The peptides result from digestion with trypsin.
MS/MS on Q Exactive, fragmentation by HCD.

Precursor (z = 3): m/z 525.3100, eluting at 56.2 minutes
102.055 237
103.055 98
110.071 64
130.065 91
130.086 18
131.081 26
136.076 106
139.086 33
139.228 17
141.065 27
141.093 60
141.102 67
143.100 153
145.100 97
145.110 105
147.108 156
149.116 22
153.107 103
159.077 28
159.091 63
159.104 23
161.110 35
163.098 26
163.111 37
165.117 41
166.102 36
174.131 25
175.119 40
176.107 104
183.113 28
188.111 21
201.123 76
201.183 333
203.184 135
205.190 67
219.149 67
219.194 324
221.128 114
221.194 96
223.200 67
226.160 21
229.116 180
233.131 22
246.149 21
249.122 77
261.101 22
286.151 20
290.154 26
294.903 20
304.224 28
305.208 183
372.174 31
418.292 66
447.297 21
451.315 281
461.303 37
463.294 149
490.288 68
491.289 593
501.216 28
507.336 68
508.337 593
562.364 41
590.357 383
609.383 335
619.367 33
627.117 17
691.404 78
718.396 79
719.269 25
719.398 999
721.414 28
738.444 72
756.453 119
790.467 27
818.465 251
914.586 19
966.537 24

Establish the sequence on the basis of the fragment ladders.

The neutral mass is 1572.908 Da for the 3+ precursor at m/z 525.3100.

y series | from C-terminus | start H2O + H+ (19.018):
y1 451.315: +432.297 = K(+304.21)
y2 508.337: +57.022 = G
y3 609.383: +101.046 = T
y4 756.453: +147.070 = F
MH+ minus the last y ion: 817.46 = a gap (residues unknown)

b series from the N-terminal end, starting value H+ (1.007):
b1 491.289: +490.282 = W with the terminal +304.21
b2 590.357: +99.068 = V
b3 719.398: +129.041 = E
b4 818.465: +99.067 = V

Matched peptide: (+304.21)-WVEVFTGK(+304.21). Calculated mass: 1572.913 Da.

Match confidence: 99%
Identified fragments:
| m/z | ion |
|---|---|
| 451.315 | y1 |
| 226.160 | y1++ |
| 508.337 | y2 |
| 609.383 | y3 |
| 756.453 | y4 |
| 491.289 | b1 |
| 590.357 | b2 |
| 719.398 | b3 |
| 818.465 | b4 |
| 738.444 | y4-H2O |
| 463.294 | a1 |
| 562.364 | a2 |
| 691.404 | a3 |
| 790.467 | a4 |
| 131.081 | internal TG-CO |
| 141.065 | internal TG-H2O |
| 159.077 | internal TG |
| 201.123 | internal VE-CO |
| 221.128 | internal FT-CO |
| 229.116 | internal VE |
| 249.122 | internal FT |
| 102.055 | immonium E |
| 159.091 | immonium W |
| 305.208 | tag ion |